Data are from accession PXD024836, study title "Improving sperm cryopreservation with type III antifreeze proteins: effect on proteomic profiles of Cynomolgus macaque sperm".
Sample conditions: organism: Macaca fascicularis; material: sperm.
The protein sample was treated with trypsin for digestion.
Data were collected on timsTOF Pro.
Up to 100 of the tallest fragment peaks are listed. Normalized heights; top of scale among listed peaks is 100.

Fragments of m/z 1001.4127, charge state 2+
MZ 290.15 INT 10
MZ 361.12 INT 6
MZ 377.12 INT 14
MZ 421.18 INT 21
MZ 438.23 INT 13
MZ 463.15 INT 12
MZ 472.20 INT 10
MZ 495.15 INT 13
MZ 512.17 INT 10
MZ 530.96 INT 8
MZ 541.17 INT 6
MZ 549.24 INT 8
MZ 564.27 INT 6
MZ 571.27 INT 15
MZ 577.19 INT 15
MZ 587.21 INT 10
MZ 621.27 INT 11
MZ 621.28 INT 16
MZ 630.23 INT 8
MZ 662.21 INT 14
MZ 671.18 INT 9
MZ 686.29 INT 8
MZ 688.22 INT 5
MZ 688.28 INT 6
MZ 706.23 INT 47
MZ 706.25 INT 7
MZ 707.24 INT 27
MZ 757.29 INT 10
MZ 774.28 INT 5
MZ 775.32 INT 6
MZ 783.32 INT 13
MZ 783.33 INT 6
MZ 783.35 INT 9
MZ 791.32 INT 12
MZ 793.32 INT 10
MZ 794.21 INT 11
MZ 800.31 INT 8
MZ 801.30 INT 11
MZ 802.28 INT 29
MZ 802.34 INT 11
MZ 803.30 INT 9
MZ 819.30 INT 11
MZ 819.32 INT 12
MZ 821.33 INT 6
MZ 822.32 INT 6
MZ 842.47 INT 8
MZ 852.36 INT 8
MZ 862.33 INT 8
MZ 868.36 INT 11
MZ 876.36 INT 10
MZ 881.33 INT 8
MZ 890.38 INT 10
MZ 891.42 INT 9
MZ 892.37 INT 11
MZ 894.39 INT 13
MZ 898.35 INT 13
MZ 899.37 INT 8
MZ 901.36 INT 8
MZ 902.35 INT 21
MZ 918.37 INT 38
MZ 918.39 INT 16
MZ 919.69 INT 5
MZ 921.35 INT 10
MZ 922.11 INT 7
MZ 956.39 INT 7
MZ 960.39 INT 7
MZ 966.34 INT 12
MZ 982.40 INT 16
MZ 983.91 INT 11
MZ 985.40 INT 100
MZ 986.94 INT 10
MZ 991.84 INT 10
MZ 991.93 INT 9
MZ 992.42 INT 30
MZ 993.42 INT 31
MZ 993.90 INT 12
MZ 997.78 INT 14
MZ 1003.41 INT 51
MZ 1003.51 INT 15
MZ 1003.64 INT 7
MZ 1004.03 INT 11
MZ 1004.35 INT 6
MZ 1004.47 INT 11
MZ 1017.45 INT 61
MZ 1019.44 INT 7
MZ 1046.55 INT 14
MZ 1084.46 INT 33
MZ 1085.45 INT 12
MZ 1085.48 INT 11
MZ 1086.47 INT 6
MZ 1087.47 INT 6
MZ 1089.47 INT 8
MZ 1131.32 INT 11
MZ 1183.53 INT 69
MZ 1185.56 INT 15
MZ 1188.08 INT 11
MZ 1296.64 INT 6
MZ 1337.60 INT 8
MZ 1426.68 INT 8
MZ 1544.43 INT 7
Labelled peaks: y(2) 290.15, y(3) 421.18, y(4) 549.24, y(6) 783.35, y(8) 985.40, y(9) 1084.46, y(10) 1183.53, y(11) 1296.64, b(4) 463.15, b(5) 577.19, b(6) 706.23, b(7) 819.32, b(8) 918.39, b(9) 1017.45, y(7)-NH3 881.33, b(6)-H2O 688.22, b(7)-H2O 801.30, b(7)-NH3 802.28, b(8)-NH3 901.36, b(10)-H2O 1086.47, b(10)-NH3 1087.47, a(7) 791.32, a(8) 890.38, precursor-H2O 2+ 992.42, internal MDN 361.12, internal DNQ[Deamidated]I 472.20
Sequences that fit:
- TDMDNQ[Deamidated]IVVSDYAQMDR: 70%
- TDMDN[Deamidated]QIVVSDYAQMDR: 25%
Localization is not certain.
Neutral mass: 2000.811 Da